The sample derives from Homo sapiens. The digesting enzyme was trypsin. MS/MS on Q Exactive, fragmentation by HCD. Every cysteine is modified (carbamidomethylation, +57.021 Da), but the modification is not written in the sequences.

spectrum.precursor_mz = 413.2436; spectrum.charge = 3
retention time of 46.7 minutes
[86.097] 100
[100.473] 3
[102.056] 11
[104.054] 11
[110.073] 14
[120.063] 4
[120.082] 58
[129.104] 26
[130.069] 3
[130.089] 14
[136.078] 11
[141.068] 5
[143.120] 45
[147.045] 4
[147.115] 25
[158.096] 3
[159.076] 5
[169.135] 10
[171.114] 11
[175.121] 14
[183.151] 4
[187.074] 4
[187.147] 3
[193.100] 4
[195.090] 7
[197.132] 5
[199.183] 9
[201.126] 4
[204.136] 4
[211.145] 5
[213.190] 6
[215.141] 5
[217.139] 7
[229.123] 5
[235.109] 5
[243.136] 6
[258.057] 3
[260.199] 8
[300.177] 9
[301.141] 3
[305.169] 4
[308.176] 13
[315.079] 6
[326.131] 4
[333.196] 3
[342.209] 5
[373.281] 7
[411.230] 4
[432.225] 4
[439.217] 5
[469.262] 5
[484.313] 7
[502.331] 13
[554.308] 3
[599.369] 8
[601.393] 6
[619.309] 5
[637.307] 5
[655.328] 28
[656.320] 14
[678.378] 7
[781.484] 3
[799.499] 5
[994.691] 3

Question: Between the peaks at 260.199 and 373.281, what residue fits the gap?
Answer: Subtraction gives 113.082, which matches the residue mass of leucine or isoleucine (L/I) (113.084).

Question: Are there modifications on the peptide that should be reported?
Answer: No.

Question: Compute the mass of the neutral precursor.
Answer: 1236.709 Da. Working: subtract the proton mass 1.00728 from the m/z, then multiply by 3.

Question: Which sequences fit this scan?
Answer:
#1 LGHMPTVELLK | 99%

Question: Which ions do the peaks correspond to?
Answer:
ion	m/z
imm L/I	86.097
imm E	102.056
imm M	104.054
imm H	110.073
y_1-H2O	129.104
y_1-NH3	130.089
a_2	143.120
y_1	147.115
b_2	171.114
y_3²⁺	187.147
internal GH	195.090
internal TV	201.126
internal EL-CO	215.141
internal EL	243.136
y_2	260.199
b_3	308.176
internal GHM	326.131
y_3	373.281
b_4	439.217
y_4-H2O	484.313
y_4	502.331
y_10-NH3²⁺	554.308
y_5	601.393
b_6-H2O	619.309
b_6	637.307
y_7-H2O	781.484
y_7	799.499